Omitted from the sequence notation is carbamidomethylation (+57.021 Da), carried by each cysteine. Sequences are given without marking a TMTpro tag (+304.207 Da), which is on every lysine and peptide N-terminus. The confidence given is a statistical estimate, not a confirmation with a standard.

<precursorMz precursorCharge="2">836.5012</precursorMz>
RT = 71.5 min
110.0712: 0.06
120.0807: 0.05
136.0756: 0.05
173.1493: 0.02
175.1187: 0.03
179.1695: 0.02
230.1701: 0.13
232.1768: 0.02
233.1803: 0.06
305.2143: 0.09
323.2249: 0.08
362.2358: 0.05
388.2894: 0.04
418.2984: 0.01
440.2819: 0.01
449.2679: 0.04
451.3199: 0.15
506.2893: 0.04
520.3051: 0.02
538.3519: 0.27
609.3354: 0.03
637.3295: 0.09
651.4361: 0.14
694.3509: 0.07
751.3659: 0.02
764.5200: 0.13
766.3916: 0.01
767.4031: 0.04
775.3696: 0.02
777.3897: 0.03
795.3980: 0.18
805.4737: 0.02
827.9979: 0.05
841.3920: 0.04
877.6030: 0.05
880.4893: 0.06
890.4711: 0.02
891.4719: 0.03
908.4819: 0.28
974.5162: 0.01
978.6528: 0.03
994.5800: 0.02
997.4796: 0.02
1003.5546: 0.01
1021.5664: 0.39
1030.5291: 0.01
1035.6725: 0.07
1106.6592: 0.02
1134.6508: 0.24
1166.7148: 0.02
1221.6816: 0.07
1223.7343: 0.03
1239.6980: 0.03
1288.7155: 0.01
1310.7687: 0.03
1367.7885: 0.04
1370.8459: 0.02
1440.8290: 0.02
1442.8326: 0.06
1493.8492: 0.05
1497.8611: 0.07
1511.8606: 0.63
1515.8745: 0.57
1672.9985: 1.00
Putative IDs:
- GSGMGTLLISK, near certain
PTMs: only the fixed ones; Molecular formula: C61[13C]14H132N14[15N]4O21S; Theoretical neutral mass: 1670.9886 Da; Error: -0.5 ppm; Matched intensity: 44%; Cleavage: one end was not made by the enzyme; Residues the ladder does not order: none
Explained peaks:
ion	m/z
b(8)	1021.5664
b(7)	908.4819
y(2)	538.3519
b(9)	1134.6508
b(6)	795.3980
y(1)	451.3199
y(3)	651.4361
y(4)	764.5200
tag ion	305.2143
b(4)	637.3295
b(5)	694.3509
y(7)	1035.6725
b(10)	1221.6816
a(7)	880.4893
y(5)	877.6030
b(1)	362.2358
b(2)	449.2679
b(3)	506.2893
a(6)	767.4031
a(4)	609.3354
y(9)	1223.7343
b(6)-H2O	777.3897
y(6)	978.6528
y(10)	1310.7687
y(8)	1166.7148
b(7)-H2O	890.4711
a(9)	1106.6592
b(8)-H2O	1003.5546

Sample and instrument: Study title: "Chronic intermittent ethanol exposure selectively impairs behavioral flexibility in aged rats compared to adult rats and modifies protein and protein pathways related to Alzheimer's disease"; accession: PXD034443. The sample comes from Rattus norvegicus. Sample details: material: hippocampus; time: young adult (8 weeks old at start); tmt mix: ethanol gavage and water gavage rats; fraction: 17. The proteins were cleaved with trypsin. Run on Q Exactive HF.